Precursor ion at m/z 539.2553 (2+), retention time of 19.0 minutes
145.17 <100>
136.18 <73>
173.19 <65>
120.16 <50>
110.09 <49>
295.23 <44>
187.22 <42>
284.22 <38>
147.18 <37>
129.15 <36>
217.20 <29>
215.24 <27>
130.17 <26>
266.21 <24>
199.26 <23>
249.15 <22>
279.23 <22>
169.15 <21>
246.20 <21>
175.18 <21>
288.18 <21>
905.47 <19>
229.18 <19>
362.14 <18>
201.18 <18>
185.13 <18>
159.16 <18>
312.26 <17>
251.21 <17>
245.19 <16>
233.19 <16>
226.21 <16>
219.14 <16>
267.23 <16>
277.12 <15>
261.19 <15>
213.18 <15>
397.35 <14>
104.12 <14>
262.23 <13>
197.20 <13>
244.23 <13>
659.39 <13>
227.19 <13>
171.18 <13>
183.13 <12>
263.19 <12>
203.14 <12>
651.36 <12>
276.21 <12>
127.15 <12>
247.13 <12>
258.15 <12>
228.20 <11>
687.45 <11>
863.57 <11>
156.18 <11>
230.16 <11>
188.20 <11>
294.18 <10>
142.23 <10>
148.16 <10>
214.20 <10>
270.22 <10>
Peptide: TADMDFLHK (99%)
Formula: C47H72N12O15S
Mass error: -0.0 ppm
Backbone bonds with an ion: 6 of 8
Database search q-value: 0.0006
Taxon: Apis mellifera
Precursor neutral mass: 1076.496 Da
Cleavage: one end was not made by the enzyme
Order not fixed by the main ion series: T1-A2, D5-F6
Fragment ions:
104.12: immonium M
110.09: immonium H
120.16: immonium F
129.15: y1-H2O+
145.17: a2+
147.18: y1+
173.19: b2+
266.21: y2-H2O+
270.22: b3-H2O+
284.22: y2+
288.18: b3+
397.35: y3+
659.39: y5+
905.47: y7+

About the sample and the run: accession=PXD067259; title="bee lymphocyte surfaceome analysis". Sample origin: Apis mellifera. Sample conditions: material: hemocytes; extract: cell-surface tryptic shaving peptides. Digestion of the proteins employed trypsin. Acquisition: HCD on Orbitrap Exploris 240. The fragment scans are low resolution (about ±0.5 m/z).